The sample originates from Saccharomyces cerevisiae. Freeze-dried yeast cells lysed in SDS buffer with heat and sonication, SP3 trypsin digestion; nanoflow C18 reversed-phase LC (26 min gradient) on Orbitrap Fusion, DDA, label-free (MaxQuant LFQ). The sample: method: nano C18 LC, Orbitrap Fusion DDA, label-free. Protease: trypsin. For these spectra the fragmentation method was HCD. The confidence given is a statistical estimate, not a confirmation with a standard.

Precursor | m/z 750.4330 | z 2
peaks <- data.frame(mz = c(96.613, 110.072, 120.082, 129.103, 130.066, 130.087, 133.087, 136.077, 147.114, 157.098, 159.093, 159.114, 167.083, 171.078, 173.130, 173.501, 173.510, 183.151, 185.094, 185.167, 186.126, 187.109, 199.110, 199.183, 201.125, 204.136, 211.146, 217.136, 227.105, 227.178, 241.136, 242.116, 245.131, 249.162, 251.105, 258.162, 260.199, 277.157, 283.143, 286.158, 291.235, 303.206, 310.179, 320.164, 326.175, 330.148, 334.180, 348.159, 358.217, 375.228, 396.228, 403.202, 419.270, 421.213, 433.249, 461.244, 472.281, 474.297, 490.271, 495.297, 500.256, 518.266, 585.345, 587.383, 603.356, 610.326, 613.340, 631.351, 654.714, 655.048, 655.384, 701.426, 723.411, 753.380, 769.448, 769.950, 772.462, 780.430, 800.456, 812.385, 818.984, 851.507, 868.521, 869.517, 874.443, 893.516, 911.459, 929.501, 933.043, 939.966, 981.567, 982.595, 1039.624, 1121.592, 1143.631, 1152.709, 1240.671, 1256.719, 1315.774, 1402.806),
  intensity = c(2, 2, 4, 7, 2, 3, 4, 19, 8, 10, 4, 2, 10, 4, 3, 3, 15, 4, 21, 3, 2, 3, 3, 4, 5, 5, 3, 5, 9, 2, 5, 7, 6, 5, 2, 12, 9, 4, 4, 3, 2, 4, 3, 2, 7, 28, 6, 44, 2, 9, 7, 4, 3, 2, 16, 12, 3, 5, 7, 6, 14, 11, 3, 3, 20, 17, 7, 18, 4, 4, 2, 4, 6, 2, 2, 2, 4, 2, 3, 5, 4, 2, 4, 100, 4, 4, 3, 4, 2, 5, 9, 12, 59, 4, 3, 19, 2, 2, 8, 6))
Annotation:
- 147.114: y1+
- 260.199: y2+
- 375.228: y3+
- 474.297: y4+
- 587.383: y5+
- 701.426: y6+
- 772.462: y7+
- 869.517: y8+
- 982.595: y9+
- 1039.624: y10+
- 1152.709: y11+
- 1315.774: y12+
- 1402.806: y13+
- 185.094: b2+
- 348.159: b3+
- 461.244: b4+
- 518.266: b5+
- 631.351: b6+
- 1240.671: b12+
- 129.103: y1-H2O+
- 130.087: y1-NH3+
- 851.507: y8-H2O+
- 167.083: b2-H2O+
- 330.148: b3-H2O+
- 500.256: b5-H2O+
- 613.340: b6-H2O+
- 157.098: a2+
- 320.164: a3+
- 433.249: a4+
- 490.271: a5+
- 603.356: a6+
- 183.151: internal-LP-CO
- 211.146: internal-LP
- 249.162: internal-YL-CO
- 251.105: internal-SY
- 277.157: internal-YL
- 283.143: internal-PAN
- 334.180: internal-YLG
- 396.228: internal-LPAN
- 421.213: internal-SYLG
- 495.297: internal-PANLV
- 610.326: internal-PANLVD
- 136.077: Y immonium
Likeliest peptide: PSYLGLPANLVDLK
Confidence in the match: high, 99%
Modifications: none
Chemical formula: C70H114N16O20
Precursor mass error: +7.9 ppm
Share of listed intensity explained: 71%
Bonds covered: 13 of 13
Source protein: Pyruvate decarboxylase isozyme 3 (PDC6, P26263)
Protein positions: 162-175
Species: Saccharomyces cerevisiae
Precursor neutral mass: 1498.851 Da